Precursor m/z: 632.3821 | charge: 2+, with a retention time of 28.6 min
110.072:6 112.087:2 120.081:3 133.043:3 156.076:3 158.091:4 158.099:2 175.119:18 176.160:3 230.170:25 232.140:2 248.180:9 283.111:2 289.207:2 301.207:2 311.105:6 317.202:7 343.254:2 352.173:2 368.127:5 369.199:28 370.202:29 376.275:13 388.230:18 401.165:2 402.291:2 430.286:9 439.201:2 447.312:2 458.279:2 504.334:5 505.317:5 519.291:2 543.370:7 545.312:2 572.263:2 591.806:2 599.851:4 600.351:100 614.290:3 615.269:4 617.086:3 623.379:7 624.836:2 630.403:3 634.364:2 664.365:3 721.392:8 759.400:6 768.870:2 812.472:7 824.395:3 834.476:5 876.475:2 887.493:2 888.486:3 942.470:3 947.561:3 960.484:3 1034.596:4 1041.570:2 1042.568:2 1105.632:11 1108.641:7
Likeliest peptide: [TMT6plex]-SITVEEK[TMT6plex]
Chance of being right: 0.90
Mods: a TMT 6/10/11-plex tag on the N-terminus and a TMT 6/10/11-plex tag on K7
Error: +0.7 ppm
Share of listed intensity explained: 19%
Backbone bonds with an ion: 5 of 6
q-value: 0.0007
Residues whose order the peaks leave open: T3-V4
Explained peaks: 376.275: y1 +K[TMT6plex], 505.317: y2 +E, 634.364: y3 +E, 834.476: y5 +TV, 947.561: y6 +I, 317.202: b1 +[TMT6plex]-S, 430.286: b2 +I, 630.403: b4 +TV, 888.486: b6 +EE, 289.207: a1, 402.291: a2, 623.379: parent-H2O++, 230.170: cleaved tag

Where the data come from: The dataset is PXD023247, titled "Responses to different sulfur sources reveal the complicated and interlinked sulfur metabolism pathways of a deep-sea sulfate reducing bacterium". This sample is of Oceanidesulfovibrio marinus origin. Recorded for this sample: run type: fraction series; strain: CS1; material: cells. For digestion, trypsin was used. Spectra were recorded on Q Exactive Plus using HCD fragmentation.